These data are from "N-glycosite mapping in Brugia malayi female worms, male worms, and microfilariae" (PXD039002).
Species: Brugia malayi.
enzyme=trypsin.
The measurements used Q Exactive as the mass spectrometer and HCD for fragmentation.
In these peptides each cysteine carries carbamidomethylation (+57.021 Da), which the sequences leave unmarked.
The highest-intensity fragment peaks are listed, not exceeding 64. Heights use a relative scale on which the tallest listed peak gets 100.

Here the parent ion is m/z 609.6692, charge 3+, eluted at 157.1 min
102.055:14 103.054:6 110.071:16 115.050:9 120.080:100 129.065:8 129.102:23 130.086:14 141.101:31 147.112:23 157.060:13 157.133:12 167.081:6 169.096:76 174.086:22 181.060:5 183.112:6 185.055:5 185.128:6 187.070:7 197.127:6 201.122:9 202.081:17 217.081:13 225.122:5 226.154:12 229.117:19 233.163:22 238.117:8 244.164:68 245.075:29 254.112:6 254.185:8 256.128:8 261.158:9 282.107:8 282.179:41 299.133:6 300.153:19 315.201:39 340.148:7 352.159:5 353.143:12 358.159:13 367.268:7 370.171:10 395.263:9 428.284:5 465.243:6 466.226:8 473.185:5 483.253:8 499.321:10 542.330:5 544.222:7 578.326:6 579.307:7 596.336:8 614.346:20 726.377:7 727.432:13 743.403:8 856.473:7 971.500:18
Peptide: NSPAILFIDELDAIAPK
Probability correct: 99%
Not ruled out: -
Precursor mass error: +1.8 ppm | Intensity explained: 89% | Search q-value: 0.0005 | Protein: vesicle-fusing ATPase (Bm1994, A0A0J9XXY9) | Taxon: Brugia malayi | Residues whose order the peaks leave open: N1-S2
Matched peaks:
ion	m/z
imm(E)	102.055
imm(F)	120.080
y1-H2O	129.102
y1-NH3	130.086
int. PA-CO	141.101
y1	147.112
int. AI-CO	157.133
int. PA	169.096
a2	174.086
b2-NH3	185.055
int. AI	185.128
int. DA	187.070
int. ID-CO	201.122
b2	202.081
int. DE-CO	217.081
y2-H2O	226.154
int. ID	229.117
int. LF-CO	233.163
int. SPA-H2O	238.117
y2	244.164
int. DE	245.075
int. SPA	256.128
int. LF	261.158
b3-NH3	282.107
int. PAI	282.179
b3	299.133
int. LDA	300.153
y3	315.201
int. IDE-H2O	340.148
b4-H2O	352.159
b4-NH3	353.143
int. IDE	358.159
b4	370.171
int. PAIL	395.263
y4	428.284
b5-H2O	465.243
b5-NH3	466.226
int. DELD	473.185
b5	483.253
y5	499.321
int. PAILF	542.330
b6-H2O	578.326
b6-NH3	579.307
b6	596.336
y6	614.346
b7-NH3	726.377
y7	727.432
b7	743.403
y8	856.473
y9	971.500